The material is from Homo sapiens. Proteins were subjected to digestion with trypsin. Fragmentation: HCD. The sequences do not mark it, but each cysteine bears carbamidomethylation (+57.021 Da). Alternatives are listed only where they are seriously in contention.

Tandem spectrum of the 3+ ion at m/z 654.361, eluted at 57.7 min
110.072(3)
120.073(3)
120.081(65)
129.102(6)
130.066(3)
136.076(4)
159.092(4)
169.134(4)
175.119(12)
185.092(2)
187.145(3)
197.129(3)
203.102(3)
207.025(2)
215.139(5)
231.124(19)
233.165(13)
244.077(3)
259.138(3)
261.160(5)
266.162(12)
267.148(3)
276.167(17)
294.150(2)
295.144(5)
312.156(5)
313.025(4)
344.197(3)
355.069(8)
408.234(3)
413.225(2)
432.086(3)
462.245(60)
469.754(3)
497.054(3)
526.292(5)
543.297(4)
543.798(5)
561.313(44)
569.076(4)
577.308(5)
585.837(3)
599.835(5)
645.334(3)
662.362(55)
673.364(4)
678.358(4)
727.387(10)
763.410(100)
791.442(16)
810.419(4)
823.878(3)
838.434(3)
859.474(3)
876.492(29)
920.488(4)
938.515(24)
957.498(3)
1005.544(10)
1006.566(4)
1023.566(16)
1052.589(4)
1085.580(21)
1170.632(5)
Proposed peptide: KHPVDTLFFLTTVWTR (99%)
Mods: none
Monoisotopic mass: 1960.0571 Da
Protein: Chondroitin sulfate glucuronyltransferase (CHPF2, Q9P2E5)
Residues: 583-598
Taxon: Homo sapiens
Fragment annotation:
175.119 y1
276.167 y2
462.245 y3
561.313 y4
662.362 y5
763.410 y6
876.492 y7
1023.566 y8
1170.632 y9
266.162 b2
577.308 b5
678.358 b6
791.442 b7
938.515 b8
469.754 b8(2+)
1085.580 b9
543.297 b9(2+)
599.835 b10(2+)
259.138 y2-NH3
645.334 y5-NH3
859.474 y7-NH3
1005.544 y8-H2O
920.488 b8-H2O
169.134 int. PV-CO
185.092 int. TT-H2O
187.145 int. TL-CO
197.129 int. PV
203.102 int. TT
215.139 int. TL
233.165 int. LF-CO
261.160 int. LF
267.148 int. FF-CO
295.144 int. FF
312.156 int. PVD
110.072 Imm-H
120.081 Imm-F
159.092 Imm-W